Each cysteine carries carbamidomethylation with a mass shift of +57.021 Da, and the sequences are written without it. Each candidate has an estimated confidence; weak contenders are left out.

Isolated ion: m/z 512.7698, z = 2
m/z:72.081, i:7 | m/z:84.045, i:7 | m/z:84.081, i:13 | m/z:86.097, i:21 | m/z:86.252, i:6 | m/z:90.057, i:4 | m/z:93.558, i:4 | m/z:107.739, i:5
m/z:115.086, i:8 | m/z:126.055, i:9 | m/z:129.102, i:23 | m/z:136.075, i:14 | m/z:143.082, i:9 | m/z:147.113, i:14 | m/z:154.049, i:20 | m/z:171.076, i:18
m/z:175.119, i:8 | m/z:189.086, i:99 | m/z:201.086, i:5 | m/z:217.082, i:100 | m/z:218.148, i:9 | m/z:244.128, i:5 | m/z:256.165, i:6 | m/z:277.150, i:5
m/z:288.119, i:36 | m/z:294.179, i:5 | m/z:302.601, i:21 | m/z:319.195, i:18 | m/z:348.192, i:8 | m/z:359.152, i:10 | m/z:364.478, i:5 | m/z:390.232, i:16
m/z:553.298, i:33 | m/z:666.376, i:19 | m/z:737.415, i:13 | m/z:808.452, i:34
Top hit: SEAAIYATAK (very strong)
Chemical formula: C45H73N11O16
Calculated mass: 1023.5237 Da
Precursor mass error: +1.3 ppm
Intensity explained: 82%
Bonds covered: 8 of 9
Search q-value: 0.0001
Protein match: Peptidase M20 dimerisation domain-containing protein (ASPBRDRAFT_164186, A0A1L9U3D3)
Location: 260-269
Observed mass: 1023.525 Da
Order not fixed by the main ion series: S1-E2
Assignments:
m/z:72.081, i:7, assignment:none | m/z:84.045, i:7, assignment:E-H2O immonium | m/z:84.081, i:13, assignment:K-NH3 immonium | m/z:86.097, i:21, assignment:L/I immonium | m/z:86.252, i:6, assignment:none | m/z:90.057, i:4, assignment:none | m/z:93.558, i:4, assignment:none | m/z:107.739, i:5, assignment:none
m/z:115.086, i:8, assignment:internal AA-CO | m/z:126.055, i:9, assignment:none | m/z:129.102, i:23, assignment:y1-H2O | m/z:136.075, i:14, assignment:Y immonium | m/z:143.082, i:9, assignment:internal AA | m/z:147.113, i:14, assignment:y1 | m/z:154.049, i:20, assignment:none | m/z:171.076, i:18, assignment:none
m/z:175.119, i:8, assignment:none | m/z:189.086, i:99, assignment:a2 | m/z:201.086, i:5, assignment:internal EA | m/z:217.082, i:100, assignment:b2 | m/z:218.148, i:9, assignment:y2 | m/z:244.128, i:5, assignment:internal ATA | m/z:256.165, i:6, assignment:internal AAI | m/z:277.150, i:5, assignment:y5++
m/z:288.119, i:36, assignment:b3 | m/z:294.179, i:5, assignment:none | m/z:302.601, i:21, assignment:none | m/z:319.195, i:18, assignment:y3 | m/z:348.192, i:8, assignment:internal AIY | m/z:359.152, i:10, assignment:b4 | m/z:364.478, i:5, assignment:none | m/z:390.232, i:16, assignment:y4
m/z:553.298, i:33, assignment:y5 | m/z:666.376, i:19, assignment:y6 | m/z:737.415, i:13, assignment:y7 | m/z:808.452, i:34, assignment:y8

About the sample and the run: organism=Aspergillus brasiliensis CBS 101740. The sample: strain: CBS 101740; material: conidia; treatment: untreated control; dose: 0 J/cm2. Digestion protease: trypsin. Instrument | Q Exactive HF.